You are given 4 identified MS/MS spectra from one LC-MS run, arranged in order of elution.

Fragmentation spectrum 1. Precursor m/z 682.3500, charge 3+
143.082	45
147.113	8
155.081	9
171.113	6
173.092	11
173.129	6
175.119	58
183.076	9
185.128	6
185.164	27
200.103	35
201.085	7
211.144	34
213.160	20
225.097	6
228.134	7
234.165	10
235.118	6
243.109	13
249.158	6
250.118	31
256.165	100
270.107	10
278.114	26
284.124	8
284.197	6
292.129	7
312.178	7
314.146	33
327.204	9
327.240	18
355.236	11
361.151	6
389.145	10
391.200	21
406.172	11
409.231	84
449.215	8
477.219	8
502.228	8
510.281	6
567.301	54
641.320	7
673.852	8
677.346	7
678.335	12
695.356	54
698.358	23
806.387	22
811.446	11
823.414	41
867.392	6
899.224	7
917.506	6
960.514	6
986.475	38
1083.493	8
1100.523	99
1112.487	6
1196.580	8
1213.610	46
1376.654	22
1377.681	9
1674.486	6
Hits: {"AALVAQNYINYQQGTPHR as its M+1 isotope": "90%"}
Labelled peaks: b2 = 143.082, int VA = 171.113, y1 = 175.119, int AL = 185.128, int LV-CO = 185.164, int AQ = 200.103, int LV = 213.160, int IN = 228.134, int PH = 235.118, int QN = 243.109, int NY-CO = 250.118, b3 = 256.165, int NY = 278.114, int ALV = 284.197, int YQ = 292.129, y2 = 312.178, int AQN = 314.146, a4 = 327.240, b4 = 355.236, int NYI = 391.200, int QNY = 406.172, y3 = 409.231, y4 = 510.281, y5 = 567.301, y6-H2O = 677.346, y6-NH3 = 678.335, y6 = 695.356, y7-NH3 = 806.387, y7 = 823.414, y8 = 986.475, y9-NH3 = 1083.493, y9 = 1100.523, y10-NH3 = 1196.580, y10 = 1213.610

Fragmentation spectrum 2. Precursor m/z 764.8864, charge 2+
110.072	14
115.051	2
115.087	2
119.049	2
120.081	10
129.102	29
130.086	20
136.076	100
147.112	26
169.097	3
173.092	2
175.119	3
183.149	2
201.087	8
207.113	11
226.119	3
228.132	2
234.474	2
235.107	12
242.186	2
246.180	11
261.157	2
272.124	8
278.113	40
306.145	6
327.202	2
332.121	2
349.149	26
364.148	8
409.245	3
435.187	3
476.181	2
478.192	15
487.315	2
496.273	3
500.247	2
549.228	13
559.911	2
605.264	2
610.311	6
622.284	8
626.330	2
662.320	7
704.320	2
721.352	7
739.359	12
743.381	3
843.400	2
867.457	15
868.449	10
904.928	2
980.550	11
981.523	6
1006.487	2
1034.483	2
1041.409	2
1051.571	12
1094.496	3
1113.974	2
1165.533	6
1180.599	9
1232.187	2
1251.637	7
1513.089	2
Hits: {"[+43.0058]-AYAEALKENSYVK": "99%"}
Labelled peaks: b1 = 115.051, y1-H2O = 129.102, y1-NH3 = 130.086, imm(Y) = 136.076, y1 = 147.112, int AE-CO = 173.092, int AE = 201.087, int YA-CO = 207.113, int YA = 235.107, int LK = 242.186, y2 = 246.180, int AEA = 272.124, b2 = 278.113, b3 = 349.149, int YAE = 364.148, y3 = 409.245, int YAEA = 435.187, b4 = 478.192, y4 = 496.273, b5 = 549.228, y5 = 610.311, y11^2 = 626.330, b6 = 662.320, y6-H2O = 721.352, y6 = 739.359, y7 = 867.457, y8 = 980.550, y9 = 1051.571, y10 = 1180.599, y11 = 1251.637

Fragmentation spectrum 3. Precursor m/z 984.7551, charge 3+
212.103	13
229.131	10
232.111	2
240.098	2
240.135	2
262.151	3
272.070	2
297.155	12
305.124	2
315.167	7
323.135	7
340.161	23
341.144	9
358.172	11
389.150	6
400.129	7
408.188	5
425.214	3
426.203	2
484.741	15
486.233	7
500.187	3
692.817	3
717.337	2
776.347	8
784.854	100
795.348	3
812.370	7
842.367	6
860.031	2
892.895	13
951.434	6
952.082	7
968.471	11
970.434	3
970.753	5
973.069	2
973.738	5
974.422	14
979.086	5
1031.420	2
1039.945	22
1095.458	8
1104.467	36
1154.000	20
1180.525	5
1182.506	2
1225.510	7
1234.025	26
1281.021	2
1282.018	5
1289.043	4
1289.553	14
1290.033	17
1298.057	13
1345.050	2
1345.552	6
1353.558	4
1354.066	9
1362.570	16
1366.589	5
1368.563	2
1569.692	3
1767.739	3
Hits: {"[+43.0058]-GKEQC[+57.0215]VEMYTDGQWNDRNC[+57.0215]LYSR": "95%"}
Labelled peaks: b2-NH3 = 212.103, b2 = 229.131, y2 = 262.151, b3-H2O = 340.161, b3-NH3 = 341.144, b3 = 358.172, int C[+57.0215]VE = 389.150, y3-NH3 = 408.188, y3 = 425.214, y7^2 = 484.741, b4 = 486.233, y12-NH3^2 = 776.347, y12^2 = 784.854, y6-NH3 = 795.348, y6 = 812.370, y13^2 = 842.367, y14^2 = 892.895, y7-NH3 = 951.434, y7 = 968.471, y15^2 = 974.422, precursor-NH3^3 = 979.086, y16-NH3^2 = 1031.420, y16^2 = 1039.945, y17-H2O^2 = 1095.458, y17^2 = 1104.467, y18^2 = 1154.000, y9-NH3 = 1180.525, y19-NH3^2 = 1225.510, y19^2 = 1234.025, y20-H2O^2 = 1289.043, y20^2 = 1298.057, y21-H2O^2 = 1353.558, y21-NH3^2 = 1354.066, y21^2 = 1362.570, y10-NH3 = 1366.589, y14-NH3 = 1767.739

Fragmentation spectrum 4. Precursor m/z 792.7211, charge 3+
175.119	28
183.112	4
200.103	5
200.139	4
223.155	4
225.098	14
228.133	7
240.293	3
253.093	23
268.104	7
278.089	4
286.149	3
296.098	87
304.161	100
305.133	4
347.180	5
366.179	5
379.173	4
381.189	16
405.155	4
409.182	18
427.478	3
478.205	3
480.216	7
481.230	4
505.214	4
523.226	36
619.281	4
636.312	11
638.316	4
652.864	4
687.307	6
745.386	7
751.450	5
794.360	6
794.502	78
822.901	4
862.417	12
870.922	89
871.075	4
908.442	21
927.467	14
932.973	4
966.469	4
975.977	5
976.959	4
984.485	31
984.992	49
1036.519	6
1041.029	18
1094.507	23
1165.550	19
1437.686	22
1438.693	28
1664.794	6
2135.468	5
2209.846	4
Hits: {"[+43.0058]-DHINLPGFSGQNPLRGPNDER": "90%"}
Labelled peaks: y1 = 175.119, int IN-CO = 200.139, int IN = 228.133, a2 = 268.104, b2-H2O = 278.089, y2-H2O = 286.149, b2 = 296.098, y2 = 304.161, a3 = 381.189, b3 = 409.182, b4-H2O = 505.214, b4 = 523.226, b5-NH3 = 619.281, b5 = 636.312, y6 = 687.307, y16-NH3^2 = 862.417, y16^2 = 870.922, y17^2 = 927.467, y18-NH3^2 = 975.977, y18^2 = 984.485, y18^2 M+1 = 984.992, y9-NH3 = 1036.519, y19^2 = 1041.029

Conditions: In terms of species, the sample is from Homo sapiens. Conditions of this sample: material: lung tissue; clinical group: adjacent non-tumor lung; method: label-free LC-MS/MS, Q Exactive, basic reversed-phase fractionation; fraction: bRPLC fraction 01. The digest was prepared with trypsin. The fragments were produced by HCD.